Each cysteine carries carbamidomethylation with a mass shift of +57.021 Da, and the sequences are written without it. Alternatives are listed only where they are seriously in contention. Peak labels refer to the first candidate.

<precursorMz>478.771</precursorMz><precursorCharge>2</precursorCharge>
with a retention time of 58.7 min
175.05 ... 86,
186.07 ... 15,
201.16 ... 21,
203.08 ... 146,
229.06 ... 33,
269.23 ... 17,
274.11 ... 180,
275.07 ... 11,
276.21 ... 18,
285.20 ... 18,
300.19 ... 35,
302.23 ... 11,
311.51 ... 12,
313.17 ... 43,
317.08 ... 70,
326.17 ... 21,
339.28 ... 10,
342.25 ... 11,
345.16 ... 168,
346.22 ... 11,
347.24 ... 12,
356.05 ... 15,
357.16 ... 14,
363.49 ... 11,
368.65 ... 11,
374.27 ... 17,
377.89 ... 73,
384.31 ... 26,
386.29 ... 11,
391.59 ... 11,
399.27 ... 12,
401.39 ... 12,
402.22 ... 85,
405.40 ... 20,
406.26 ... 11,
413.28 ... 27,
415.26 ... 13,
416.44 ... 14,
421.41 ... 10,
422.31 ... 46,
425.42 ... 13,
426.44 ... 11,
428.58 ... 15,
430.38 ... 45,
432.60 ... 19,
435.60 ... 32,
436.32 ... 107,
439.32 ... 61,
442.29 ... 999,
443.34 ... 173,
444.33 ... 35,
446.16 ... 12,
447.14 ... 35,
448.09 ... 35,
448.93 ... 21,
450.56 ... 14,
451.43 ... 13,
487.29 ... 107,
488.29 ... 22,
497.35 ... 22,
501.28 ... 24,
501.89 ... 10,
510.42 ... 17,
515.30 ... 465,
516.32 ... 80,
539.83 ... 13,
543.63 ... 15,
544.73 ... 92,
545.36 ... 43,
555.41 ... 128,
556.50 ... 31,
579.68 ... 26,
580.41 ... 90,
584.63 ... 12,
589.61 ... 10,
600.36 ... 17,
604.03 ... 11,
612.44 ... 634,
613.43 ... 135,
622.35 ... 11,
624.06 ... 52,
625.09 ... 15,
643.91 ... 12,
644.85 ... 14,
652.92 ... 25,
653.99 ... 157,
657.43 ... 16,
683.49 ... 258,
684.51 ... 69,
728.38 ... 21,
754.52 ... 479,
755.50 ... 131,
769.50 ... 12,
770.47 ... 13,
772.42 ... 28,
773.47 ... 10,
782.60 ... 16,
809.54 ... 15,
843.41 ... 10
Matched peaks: 442.29 -> y(4) | 555.41 -> y(5) +I | 612.44 -> y(6) +G | 683.49 -> y(7) +A | 754.52 -> y(8) +A | 377.89 -> y(8)^2 | 203.08 -> b(2) +AM | 274.11 -> b(3) +A | 402.22 -> b(5) +AG | 515.30 -> b(6) +I | 384.31 -> b(5)-18 | 497.35 -> b(6)-18 | 487.29 -> a(6) | 175.05 -> a(2) or y(1) | 345.16 -> b(4) or y(3) | 443.34 -> y(4) isotope | 516.32 -> b(6) isotope | 556.50 -> y(5) isotope | 613.43 -> y(6) isotope | 684.51 -> y(7) isotope | 755.50 -> y(8) isotope
Best match: AMAAGIPGIR
Confidence: confident
PTMs: none; Theoretical neutral mass: 955.5273 Da; Bond coverage: 5 of 9; Protein: Pyruvate dehydrogenase E1 component subunit alpha (pdhA, Q601D7)

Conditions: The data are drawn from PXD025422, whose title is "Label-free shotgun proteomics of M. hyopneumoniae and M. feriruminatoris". Species in the dataset: Mesomycoplasma hyopneumoniae 232 and Mycoplasma feriruminatoris. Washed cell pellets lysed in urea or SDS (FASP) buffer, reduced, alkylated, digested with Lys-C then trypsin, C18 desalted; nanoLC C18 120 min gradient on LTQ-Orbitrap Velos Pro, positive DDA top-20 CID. The sample: strain: 232; material: cells; medium: Hayflick medium without glucose with 0.5% sodium pyruvate; time: 48 h growth. The proteins underwent trypsin digestion. Setup: LTQ Orbitrap Velos, CID. MS2 resolution: low (0.5 m/z tolerance).